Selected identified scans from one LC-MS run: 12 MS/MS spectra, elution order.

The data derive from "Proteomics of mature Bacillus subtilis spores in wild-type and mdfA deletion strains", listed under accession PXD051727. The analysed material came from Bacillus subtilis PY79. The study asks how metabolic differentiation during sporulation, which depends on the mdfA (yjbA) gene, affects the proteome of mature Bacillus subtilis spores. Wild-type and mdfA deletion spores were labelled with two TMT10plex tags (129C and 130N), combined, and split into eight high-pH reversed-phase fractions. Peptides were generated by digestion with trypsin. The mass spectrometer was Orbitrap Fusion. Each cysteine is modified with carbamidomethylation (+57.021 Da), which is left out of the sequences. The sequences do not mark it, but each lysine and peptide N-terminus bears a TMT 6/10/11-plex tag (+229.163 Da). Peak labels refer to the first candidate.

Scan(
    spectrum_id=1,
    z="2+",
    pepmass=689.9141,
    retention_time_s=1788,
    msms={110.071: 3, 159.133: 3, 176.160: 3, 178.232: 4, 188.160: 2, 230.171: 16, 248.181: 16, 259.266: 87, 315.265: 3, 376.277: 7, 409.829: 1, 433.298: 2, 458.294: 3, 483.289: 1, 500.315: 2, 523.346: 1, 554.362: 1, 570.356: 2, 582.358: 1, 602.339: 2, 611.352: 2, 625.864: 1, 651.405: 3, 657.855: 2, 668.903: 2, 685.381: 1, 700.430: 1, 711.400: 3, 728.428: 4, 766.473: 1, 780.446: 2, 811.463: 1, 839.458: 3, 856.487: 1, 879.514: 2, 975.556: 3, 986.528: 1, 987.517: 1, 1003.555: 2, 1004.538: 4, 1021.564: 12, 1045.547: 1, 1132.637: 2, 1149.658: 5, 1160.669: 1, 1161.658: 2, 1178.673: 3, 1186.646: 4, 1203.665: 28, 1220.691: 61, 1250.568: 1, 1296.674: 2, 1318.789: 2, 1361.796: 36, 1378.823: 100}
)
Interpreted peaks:
whole tag 230.17
y1 376.28
b3-NH3 483.29
b3 500.32
y2 523.35
b4-NH3 582.36
y3 651.41
a5 700.43
b5-NH3 711.40
b5 728.43
y4 780.45
b6-NH3 839.46
b6 856.49
y5 879.51
a7 975.56
b7-NH3 986.53
b7 1003.56
precursor 1378.82
Peptide: GGRVEQFK (confidence 90%)
Intensity explained: 34%
Bond coverage: 5 of 7

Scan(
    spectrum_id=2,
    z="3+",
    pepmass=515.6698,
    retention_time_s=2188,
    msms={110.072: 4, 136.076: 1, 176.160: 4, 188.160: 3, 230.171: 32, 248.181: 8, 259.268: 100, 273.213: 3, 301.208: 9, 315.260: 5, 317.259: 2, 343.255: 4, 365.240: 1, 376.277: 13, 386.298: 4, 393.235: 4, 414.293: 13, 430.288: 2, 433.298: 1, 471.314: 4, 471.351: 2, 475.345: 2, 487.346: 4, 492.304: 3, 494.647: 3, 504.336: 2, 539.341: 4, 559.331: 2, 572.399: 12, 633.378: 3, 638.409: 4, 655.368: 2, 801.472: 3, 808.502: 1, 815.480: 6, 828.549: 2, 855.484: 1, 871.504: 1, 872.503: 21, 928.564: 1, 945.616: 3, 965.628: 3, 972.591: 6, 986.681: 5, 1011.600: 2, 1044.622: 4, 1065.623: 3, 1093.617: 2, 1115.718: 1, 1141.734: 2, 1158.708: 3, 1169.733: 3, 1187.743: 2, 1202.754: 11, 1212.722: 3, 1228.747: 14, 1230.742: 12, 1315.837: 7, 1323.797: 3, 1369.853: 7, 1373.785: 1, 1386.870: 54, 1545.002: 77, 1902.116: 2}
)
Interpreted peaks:
whole tag 230.17
a1 315.26
b1 343.26
y1 376.28
b2 430.29
y2 475.35
b3 559.33
y3 572.40
y5 986.68
y6 1115.72
a7 1141.73
b7 1169.73
y7 1202.75
precursor 1545.00
Peptide: ISEGKPVK (confidence 90%)
Intensity explained: 32%
Bond coverage: 6 of 7

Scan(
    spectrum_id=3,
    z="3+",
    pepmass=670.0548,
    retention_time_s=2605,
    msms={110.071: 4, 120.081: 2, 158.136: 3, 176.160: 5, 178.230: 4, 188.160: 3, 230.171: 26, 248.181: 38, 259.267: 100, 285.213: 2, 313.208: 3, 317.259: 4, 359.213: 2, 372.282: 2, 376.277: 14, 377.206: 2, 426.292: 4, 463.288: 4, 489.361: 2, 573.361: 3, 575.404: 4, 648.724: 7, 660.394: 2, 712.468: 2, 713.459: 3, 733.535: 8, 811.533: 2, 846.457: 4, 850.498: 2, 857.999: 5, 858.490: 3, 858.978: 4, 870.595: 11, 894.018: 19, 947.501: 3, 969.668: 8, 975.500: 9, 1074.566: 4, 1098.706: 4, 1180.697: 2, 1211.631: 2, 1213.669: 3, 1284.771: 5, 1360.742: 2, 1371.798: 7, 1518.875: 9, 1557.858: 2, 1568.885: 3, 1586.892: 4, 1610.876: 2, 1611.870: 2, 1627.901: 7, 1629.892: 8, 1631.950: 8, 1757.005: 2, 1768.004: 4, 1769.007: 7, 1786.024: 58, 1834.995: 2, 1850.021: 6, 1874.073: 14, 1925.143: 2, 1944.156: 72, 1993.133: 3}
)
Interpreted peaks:
imm H 110.07
imm F 120.08
whole tag 230.17
y1 376.28
b1 377.21
b2-CH4SO 426.29
b3-CH4SO 573.36
precursor-CH4SO+++ 648.72
b4-CH4SO 660.39
y2 733.54
b6-CH4SO 846.46
y3 870.60
y4 969.67
b7-CH4SO 975.50
b8-CH4SO 1074.57
y5 1098.71
b9-CH4SO 1211.63
y7 1284.77
y8 1371.80
y9 1518.88
b10-CH4SO 1568.89
y10 1631.95
Peptide: M[+15.9949]LFSGEEVHKK (confidence 90%)
Intensity explained: 26%
Bond coverage: 9 of 10

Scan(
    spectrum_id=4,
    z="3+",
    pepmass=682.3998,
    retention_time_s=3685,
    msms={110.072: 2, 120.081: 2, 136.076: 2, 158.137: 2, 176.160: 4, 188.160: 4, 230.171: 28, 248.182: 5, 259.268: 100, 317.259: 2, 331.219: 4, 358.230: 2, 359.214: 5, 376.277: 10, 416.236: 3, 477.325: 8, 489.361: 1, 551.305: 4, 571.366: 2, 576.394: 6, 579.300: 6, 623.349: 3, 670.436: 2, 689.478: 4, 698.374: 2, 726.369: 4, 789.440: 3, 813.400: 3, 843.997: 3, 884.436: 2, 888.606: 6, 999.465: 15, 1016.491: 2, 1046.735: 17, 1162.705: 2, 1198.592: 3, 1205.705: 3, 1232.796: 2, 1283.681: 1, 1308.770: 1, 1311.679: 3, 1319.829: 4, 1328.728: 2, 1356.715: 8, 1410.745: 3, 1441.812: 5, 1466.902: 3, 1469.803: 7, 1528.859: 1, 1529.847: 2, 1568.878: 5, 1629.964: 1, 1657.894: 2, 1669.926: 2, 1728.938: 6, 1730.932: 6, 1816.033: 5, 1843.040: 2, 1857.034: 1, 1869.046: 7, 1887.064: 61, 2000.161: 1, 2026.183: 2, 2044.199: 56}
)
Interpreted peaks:
imm F 120.08
imm Y 136.08
whole tag 230.17
a1 331.22
b1 359.21
y1 376.28
b2 416.24
y2 477.33
a3 551.31
y3 576.39
b3 579.30
y4 689.48
a4 698.37
b4 726.37
b5 813.40
y11++ 844.00
b6 884.44
b7 999.47
y5 1046.74
y7 1232.80
y8 1319.83
a8 1328.73
b8 1356.72
a9 1441.81
y9 1466.90
b9 1469.80
b10 1568.88
y10 1629.96
b11 1669.93
Peptide: EGYFSADKLVTK (confidence 99%)
Intensity explained: 35%
Bond coverage: 11 of 11

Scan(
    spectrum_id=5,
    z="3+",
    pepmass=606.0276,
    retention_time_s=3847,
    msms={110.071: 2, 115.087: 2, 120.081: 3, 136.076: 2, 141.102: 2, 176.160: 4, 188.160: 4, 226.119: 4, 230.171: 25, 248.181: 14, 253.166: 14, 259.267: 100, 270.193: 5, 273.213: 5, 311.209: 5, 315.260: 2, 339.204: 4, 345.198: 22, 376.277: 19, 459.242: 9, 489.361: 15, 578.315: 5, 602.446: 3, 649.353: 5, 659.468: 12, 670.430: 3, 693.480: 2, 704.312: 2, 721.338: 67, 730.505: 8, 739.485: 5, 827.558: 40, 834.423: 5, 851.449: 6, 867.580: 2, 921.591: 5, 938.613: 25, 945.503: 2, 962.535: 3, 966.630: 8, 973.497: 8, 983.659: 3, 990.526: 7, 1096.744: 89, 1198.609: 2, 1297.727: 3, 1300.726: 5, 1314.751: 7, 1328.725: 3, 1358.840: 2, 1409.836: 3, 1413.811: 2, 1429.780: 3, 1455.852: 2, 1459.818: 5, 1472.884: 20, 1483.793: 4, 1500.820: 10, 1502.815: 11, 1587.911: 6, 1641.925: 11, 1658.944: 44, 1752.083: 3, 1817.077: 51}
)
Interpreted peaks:
imm F 120.08
internal PAG 226.12
whole tag 230.17
internal PAGI 339.20
y1 376.28
y2 489.36
y3 602.45
y4 659.47
y5 730.51
y6 827.56
y7-NH3 966.63
y7 983.66
y8 1096.74
y10 1358.84
y11-NH3 1455.85
y11 1472.88
Peptide: NNFDLRPAGIIK (confidence 90%)
Intensity explained: 33%
Bond coverage: 10 of 11

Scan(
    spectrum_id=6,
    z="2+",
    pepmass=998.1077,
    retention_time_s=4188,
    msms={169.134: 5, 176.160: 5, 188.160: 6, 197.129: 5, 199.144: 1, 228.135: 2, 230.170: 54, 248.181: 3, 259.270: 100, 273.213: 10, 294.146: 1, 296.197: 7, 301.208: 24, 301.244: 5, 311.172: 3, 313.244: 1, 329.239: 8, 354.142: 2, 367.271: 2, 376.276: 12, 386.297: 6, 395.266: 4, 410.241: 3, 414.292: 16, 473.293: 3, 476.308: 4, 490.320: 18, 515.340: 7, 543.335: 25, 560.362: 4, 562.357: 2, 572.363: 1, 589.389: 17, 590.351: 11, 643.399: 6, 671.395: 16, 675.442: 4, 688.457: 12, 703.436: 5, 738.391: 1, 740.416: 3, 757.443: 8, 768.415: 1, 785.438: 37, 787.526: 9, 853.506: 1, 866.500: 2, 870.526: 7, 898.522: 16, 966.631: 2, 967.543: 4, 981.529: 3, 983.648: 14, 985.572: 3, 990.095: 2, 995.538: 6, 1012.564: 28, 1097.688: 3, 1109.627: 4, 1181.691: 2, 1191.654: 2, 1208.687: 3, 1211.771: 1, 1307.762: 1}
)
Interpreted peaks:
internal PV-CO 169.13
internal PV 197.13
internal VV 199.14
internal NL 228.14
whole tag 230.17
a1 273.21
internal PVV 296.20
b1 301.21
internal NPV 311.17
y1 376.28
a2 386.30
internal PVVV 395.27
internal NPVV 410.24
b2 414.29
y2-NH3 473.29
y2 490.32
a3 515.34
b3 543.34
y3-NH3 572.36
y3 589.39
a4 643.40
b4 671.40
y4 688.46
a5 757.44
b5-NH3 768.42
b5 785.44
y5 787.53
a6 870.53
b6 898.52
y7 983.65
b7-NH3 995.54
b7 1012.56
y8 1097.69
b8 1109.63
b9-NH3 1191.65
b9 1208.69
b10 1307.76
Peptide: ALEQNLNPVVVVNK (confidence 99%)
Intensity explained: 68%
Bond coverage: 13 of 13

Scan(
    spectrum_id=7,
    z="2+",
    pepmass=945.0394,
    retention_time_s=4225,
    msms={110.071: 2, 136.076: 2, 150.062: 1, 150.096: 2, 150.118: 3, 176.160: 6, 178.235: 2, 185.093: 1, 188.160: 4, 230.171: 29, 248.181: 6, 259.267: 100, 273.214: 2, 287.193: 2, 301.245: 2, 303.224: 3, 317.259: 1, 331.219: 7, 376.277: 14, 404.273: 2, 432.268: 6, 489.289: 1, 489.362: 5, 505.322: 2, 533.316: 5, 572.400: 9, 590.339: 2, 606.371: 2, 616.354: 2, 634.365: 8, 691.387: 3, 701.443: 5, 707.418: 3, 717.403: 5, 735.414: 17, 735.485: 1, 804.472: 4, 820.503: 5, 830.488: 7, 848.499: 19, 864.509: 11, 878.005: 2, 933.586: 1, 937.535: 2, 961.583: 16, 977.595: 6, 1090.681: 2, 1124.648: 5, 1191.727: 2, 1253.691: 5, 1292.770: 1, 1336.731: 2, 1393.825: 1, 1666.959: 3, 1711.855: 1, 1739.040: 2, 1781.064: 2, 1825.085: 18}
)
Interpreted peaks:
imm Y 136.08
whole tag 230.17
a1 303.22
b1 331.22
y1 376.28
a2 404.27
b2 432.27
y2 489.36
a3 505.32
b3 533.32
y3-CH4SO 572.40
a4 606.37
b4-H2O 616.35
b4 634.37
y4-CH4SO 701.44
a5 707.42
b5-H2O 717.40
b5 735.41
a6 820.50
b6-H2O 830.49
b6 848.50
y5-CH4SO 864.51
a7 933.59
b7 961.58
y6-CH4SO 977.60
y7-CH4SO 1090.68
b8 1124.65
y8-CH4SO 1191.73
b9 1253.69
y9-CH4SO 1292.77
b10-CH4SO 1336.73
y10-CH4SO 1393.83
Peptide: TTTTTLIYEM[+15.9949]LK (confidence 99%)
Intensity explained: 54%
Bond coverage: 11 of 11

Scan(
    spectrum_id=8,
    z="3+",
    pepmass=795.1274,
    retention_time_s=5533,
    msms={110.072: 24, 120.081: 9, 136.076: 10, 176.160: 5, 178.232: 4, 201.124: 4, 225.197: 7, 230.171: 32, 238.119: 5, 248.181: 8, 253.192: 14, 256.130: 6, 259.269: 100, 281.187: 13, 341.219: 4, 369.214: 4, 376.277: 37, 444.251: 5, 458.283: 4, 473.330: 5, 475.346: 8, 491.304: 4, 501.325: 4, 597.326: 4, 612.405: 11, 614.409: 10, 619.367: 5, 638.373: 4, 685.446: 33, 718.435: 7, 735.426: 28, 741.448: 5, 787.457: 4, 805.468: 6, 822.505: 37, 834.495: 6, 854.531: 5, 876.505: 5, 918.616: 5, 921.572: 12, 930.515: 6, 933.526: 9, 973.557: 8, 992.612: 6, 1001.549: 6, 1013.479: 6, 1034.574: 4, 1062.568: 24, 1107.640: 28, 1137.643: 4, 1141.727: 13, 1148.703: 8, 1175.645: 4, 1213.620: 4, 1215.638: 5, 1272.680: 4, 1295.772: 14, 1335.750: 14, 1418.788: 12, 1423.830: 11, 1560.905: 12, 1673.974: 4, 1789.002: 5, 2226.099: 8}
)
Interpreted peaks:
imm H 110.07
imm F 120.08
whole tag 230.17
y1 376.28
a3 473.33
y2 491.30
b3 501.33
b4 614.41
y3 638.37
b5 685.45
y4 735.43
b6 822.51
y5 834.50
b7 921.57
b8 992.61
b9 1107.64
b11 1335.75
b12-H2O 1418.79
Peptide: TIGLAHVADLDTIVPFDK (confidence 99%)
Intensity explained: 42%
Bond coverage: 13 of 17

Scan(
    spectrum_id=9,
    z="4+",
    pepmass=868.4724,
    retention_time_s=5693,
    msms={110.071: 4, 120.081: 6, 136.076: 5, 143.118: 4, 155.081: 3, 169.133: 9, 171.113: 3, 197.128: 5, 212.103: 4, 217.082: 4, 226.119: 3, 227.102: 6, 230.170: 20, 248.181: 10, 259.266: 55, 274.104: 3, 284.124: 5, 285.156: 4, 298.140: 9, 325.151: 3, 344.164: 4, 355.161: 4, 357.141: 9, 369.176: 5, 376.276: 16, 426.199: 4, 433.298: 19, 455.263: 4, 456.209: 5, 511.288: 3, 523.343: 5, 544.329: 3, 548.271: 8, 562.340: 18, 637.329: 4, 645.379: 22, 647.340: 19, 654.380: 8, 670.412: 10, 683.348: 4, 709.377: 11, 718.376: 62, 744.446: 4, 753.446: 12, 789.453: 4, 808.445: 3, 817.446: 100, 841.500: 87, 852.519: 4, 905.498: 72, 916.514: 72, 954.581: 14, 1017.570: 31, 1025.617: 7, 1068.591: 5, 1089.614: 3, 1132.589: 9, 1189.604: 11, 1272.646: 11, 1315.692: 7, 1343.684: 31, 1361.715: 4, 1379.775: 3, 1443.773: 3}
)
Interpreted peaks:
internal VA-CO 143.12
internal GP 155.08
internal PV-CO 169.13
internal VA 171.11
internal PV 197.13
internal TD 217.08
internal PE 227.10
whole tag 230.17
internal TDG 274.10
internal GPE 284.12
internal LGN 285.16
internal PEA 298.14
internal PVM[+15.9949] 344.16
internal GPEA 355.16
internal PEAA 369.18
y1 376.28
y2 433.30
y3-H2O 544.33
b3 548.27
y3 562.34
y4-CH4SO 645.38
b4 647.34
b5-CH4SO 654.38
y4 709.38
b5 718.38
y5-CH4SO 744.45
b6-CH4SO 753.45
a6 789.45
y5 808.45
b6 817.45
y6-CH4SO 841.50
b7-CH4SO 852.52
y6 905.50
b7 916.51
y7-CH4SO 954.58
b8 1017.57
y8-CH4SO 1025.62
b9-CH4SO 1068.59
y8 1089.61
b9 1132.59
b10 1189.60
b11-H2O 1272.65
b12-H2O 1343.68
y12-CH4SO 1379.78
y12 1443.77
Peptide: GNM[+15.9949]VAVVTDGTAVLGLGNIGPEAALPVM[+15.9949]EGK (confidence 99%)
Intensity explained: 84%
Bond coverage: 16 of 30

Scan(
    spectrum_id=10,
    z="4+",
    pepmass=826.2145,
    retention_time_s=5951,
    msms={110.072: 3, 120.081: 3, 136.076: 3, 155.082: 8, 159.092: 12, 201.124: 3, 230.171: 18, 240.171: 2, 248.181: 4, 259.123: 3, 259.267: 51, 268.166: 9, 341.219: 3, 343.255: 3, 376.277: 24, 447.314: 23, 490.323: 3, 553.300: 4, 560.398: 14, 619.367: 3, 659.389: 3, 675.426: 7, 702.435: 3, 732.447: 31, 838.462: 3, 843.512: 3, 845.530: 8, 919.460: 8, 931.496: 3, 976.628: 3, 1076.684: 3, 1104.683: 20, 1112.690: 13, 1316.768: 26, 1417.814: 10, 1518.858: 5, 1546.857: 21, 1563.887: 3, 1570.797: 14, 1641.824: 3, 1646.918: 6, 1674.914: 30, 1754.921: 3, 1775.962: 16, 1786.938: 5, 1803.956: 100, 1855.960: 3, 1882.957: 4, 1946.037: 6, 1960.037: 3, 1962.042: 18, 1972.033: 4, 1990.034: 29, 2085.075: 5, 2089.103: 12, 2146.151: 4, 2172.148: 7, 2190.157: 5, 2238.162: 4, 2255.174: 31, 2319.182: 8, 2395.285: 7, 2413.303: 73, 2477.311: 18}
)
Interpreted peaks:
imm F 120.08
internal PG 155.08
imm W 159.09
internal VT 201.12
whole tag 230.17
internal PGL 268.17
internal GLLG 341.22
b1 343.26
y1 376.28
y2 447.31
b2 490.32
internal PGLLGD 553.30
y3 560.40
b3 619.37
y4 675.43
y5 732.45
y6 845.53
b4 976.63
a5 1076.68
b5 1104.68
y9 1112.69
b7 1316.77
b8 1417.81
a9 1518.86
b9 1546.86
a10 1646.92
b10 1674.91
a11 1775.96
b11-NH3 1786.94
b11 1803.96
a12 1962.04
b12-H2O 1972.03
b12 1990.03
b13 2089.10
b14-H2O 2172.15
b14 2190.16
Peptide: LFEKQPDTEQEWVTPGLLGDLAK (confidence 99%)
Intensity explained: 65%
Bond coverage: 19 of 22

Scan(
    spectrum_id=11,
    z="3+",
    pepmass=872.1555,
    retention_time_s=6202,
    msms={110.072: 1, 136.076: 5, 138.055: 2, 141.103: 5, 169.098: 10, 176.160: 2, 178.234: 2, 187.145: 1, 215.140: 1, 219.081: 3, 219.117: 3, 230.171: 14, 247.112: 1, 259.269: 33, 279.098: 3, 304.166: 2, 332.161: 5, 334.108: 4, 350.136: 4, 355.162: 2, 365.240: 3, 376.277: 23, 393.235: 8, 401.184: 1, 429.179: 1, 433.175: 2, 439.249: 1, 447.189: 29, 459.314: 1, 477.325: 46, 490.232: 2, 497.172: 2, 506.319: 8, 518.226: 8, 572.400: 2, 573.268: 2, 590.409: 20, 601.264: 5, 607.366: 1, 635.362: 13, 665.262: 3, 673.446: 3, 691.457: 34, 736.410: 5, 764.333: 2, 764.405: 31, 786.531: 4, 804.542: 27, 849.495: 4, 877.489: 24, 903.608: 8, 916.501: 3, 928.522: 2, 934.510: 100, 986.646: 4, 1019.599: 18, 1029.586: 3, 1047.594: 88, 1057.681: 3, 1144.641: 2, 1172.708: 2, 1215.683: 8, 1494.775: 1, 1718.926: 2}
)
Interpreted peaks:
imm Y 136.08
internal PA-CO 141.10
internal PA 169.10
internal LT-CO 187.15
internal LT 215.14
internal AM[+15.9949] 219.08
internal M[+15.9949]V-CO 219.12
whole tag 230.17
internal M[+15.9949]V 247.11
internal YD 279.10
internal PAY 332.16
internal DAM[+15.9949] 334.11
internal AYD 350.14
a1 365.24
y1 376.28
b1 393.24
internal DAM[+15.9949]V 433.18
internal PAYD 447.19
y2-H2O 459.31
y2 477.33
internal YDAM[+15.9949] 497.17
b2 506.32
internal PAYDA 518.23
y3-H2O 572.40
y3 590.41
a3 607.37
b3 635.36
internal PAYDAM[+15.9949] 665.26
y4-H2O 673.45
y4 691.46
a4 736.41
b4 764.41
y5-H2O 786.53
y5 804.54
a5 849.50
b5 877.49
y6 903.61
b6-H2O 916.50
b6 934.51
y7-CH4SO 986.65
a7 1019.60
b7-H2O 1029.59
b7 1047.59
y8-CH4SO 1057.68
b8 1144.64
y9-CH4SO 1172.71
b9 1215.68
Peptide: YIEELGLPAYDAM[+15.9949]VLTLTK (confidence 99%)
Intensity explained: 91%
Bond coverage: 15 of 18

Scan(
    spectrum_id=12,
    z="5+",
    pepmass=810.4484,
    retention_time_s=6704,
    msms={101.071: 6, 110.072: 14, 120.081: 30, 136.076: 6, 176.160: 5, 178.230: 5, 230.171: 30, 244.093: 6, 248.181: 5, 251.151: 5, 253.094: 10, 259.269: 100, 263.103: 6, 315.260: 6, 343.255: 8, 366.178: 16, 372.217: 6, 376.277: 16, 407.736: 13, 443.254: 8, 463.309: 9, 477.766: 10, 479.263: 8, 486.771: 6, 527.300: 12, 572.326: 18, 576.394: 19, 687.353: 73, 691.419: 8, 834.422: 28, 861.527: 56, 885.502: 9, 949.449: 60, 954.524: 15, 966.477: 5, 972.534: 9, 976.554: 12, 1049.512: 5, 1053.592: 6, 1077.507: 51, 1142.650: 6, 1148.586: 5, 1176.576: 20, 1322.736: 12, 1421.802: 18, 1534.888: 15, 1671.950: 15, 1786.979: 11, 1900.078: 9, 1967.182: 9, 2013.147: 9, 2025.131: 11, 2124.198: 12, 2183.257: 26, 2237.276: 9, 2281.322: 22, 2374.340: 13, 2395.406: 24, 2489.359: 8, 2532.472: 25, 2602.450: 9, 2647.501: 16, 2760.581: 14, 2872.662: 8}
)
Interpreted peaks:
imm Q 101.07
imm H 110.07
imm F 120.08
whole tag 230.17
internal DQ 244.09
internal HL 251.15
internal DH 253.09
internal DF 263.10
a1 315.26
b1 343.26
internal IDH 366.18
y1 376.28
y2 463.31
internal IIDH 479.26
b4 572.33
y3 576.39
b5 687.35
y4 691.42
b6 834.42
y6 861.53
b7 949.45
a8 1049.51
b8 1077.51
a9 1148.59
b9 1176.58
y19 2872.66
Peptide: LGGDDFDQVIIDHLVSEFKKENGIDLSK (confidence 90%)
Intensity explained: 50%
Bond coverage: 12 of 27